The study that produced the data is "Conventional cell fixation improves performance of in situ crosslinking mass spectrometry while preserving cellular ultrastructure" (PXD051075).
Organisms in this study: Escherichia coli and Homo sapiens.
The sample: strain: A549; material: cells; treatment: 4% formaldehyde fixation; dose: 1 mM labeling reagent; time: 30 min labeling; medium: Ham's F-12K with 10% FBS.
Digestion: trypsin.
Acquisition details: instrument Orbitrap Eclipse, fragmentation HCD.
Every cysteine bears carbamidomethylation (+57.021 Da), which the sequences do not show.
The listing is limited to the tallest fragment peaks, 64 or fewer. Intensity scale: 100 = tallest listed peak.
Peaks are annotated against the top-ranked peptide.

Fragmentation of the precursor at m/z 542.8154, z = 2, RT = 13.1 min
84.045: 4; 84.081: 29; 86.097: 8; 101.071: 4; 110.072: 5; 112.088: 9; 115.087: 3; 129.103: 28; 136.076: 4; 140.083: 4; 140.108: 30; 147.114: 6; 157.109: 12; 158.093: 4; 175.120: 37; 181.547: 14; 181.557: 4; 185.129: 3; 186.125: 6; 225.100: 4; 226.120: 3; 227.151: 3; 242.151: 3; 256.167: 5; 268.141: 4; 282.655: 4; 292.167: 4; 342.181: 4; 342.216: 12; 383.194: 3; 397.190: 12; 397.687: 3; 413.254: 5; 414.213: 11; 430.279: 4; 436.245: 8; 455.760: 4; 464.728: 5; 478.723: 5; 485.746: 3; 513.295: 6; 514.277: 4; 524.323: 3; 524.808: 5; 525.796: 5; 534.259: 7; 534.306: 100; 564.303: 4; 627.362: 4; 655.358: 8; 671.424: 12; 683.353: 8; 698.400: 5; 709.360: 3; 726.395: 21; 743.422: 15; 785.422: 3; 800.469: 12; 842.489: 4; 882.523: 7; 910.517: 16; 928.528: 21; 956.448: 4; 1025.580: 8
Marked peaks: y(1) +R = 175.120, y(3) +AK[Propionyl] = 430.279, y(5) +QI = 671.424, y(6) +E = 800.469, y(7) +Q = 928.528, b(3) +RQE = 414.213, b(5) +QI = 655.358, b(6) +A = 726.395, b(7) +K[Propionyl] = 910.517, b(7)(2+) = 455.760, y(1)-H2O = 157.109, y(1)-NH3 = 158.093, y(2)-NH3 = 342.216, y(3)-NH3 = 413.254, b(2)-NH3 = 268.141, b(3)-NH3 = 397.190, a(5) = 627.362, a(6) = 698.400, a(7) = 882.523, prec-NH3(2+) = 534.306, internal IA = 185.129, internal QI = 242.151, internal AK[Propionyl] = 256.167, imm(E-H2O) = 84.045, imm(L/I) = 86.097, imm(Q) = 101.071, imm(R-NH3) = 112.088
ID: RQEQIAK[Propionyl]R (90%)
Modified residues: propionylation on K7
Share of listed intensity explained: 57%
Cleavages seen: 6 of 7
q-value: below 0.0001
Protein match: Small ribosomal subunit protein eS6 (RPS6, P62753)
Position in protein: 224-231
Taxon: Homo sapiens
Order taken from the database: Q4-I5